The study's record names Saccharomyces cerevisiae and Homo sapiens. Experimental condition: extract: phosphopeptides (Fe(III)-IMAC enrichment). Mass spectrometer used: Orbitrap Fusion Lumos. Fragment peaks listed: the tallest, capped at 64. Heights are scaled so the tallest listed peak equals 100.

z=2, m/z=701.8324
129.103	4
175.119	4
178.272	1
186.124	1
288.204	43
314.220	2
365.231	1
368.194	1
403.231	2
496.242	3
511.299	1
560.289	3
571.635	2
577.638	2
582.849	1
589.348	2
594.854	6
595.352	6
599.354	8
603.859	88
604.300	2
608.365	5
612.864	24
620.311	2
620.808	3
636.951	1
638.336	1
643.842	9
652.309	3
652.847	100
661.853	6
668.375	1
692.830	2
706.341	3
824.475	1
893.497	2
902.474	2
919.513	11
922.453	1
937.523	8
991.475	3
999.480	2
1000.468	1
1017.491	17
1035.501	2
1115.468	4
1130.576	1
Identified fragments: 175.119 y1 | 186.124 b2 | 288.204 y2 | 314.220 b3 | 403.231 y3 | 496.242 y8-H3PO4^2 | 560.289 y9-H3PO4^2 | 599.354 y5 | 652.847 p-H3PO4^2 | 668.375 y6-H3PO4 | 692.830 p-H2O^2 | 706.341 b6-H3PO4 | 824.475 y7-H3PO4 | 922.453 y7 | 991.475 y8-H3PO4 | 1017.491 b9-H3PO4 | 1115.468 b9 | 1130.576 b10-H3PO4
Ranked matches:
#1 GKKS[Phospho]RS[Phospho]PVDLR (99%)
PTMs: phosphorylation on S4 and phosphorylation on S6
Calculated mass: 1401.6531 Da
Error: -2.0 ppm
Share of listed intensity explained: 50%
Cleavages seen: 7 of 10
Measured neutral mass: 1401.650 Da